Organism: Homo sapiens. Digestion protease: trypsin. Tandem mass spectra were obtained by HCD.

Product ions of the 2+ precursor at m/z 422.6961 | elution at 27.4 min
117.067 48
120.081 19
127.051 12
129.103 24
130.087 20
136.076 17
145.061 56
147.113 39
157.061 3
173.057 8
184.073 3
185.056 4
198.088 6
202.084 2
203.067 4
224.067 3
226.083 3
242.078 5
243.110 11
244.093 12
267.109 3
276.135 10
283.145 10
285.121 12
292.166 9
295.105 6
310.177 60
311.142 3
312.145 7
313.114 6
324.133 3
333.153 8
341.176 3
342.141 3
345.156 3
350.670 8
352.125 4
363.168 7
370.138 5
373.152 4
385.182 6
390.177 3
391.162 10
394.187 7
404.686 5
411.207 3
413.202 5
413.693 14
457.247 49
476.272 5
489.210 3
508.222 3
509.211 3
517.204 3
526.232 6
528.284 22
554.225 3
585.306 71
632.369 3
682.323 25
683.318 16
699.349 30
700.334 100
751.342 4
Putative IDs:
1. GSN[Deamidated]GAFYK (confidence 99%)
Modifications: deamidation on N3
Formula: C38H53N9O13
Explained intensity: 75%
Precursor neutral mass: 843.378 Da
Identified fragments:
mz,ion
117.067,a2+
120.081,Imm-F
127.051,b2-H2O+
129.103,y1-H2O+
130.087,y1-NH3+
136.076,Imm-Y
145.061,b2+
147.113,y1+
173.057,int N[Deamidated]G
185.056,int SN[Deamidated]-H2O
203.067,int SN[Deamidated]
242.078,b3-H2O+
244.093,int N[Deamidated]GA
276.135,int GAF
283.145,int FY-CO
292.166,y2-H2O+
310.177,y2+
311.142,int FY
350.670,y6++
370.138,b5-H2O+
385.182,y7-H2O++
391.162,int N[Deamidated]GAF
394.187,y7++
413.693,parent-H2O++
457.247,y3+
517.204,b6-H2O+
528.284,y4+
585.306,y5+
700.334,y6+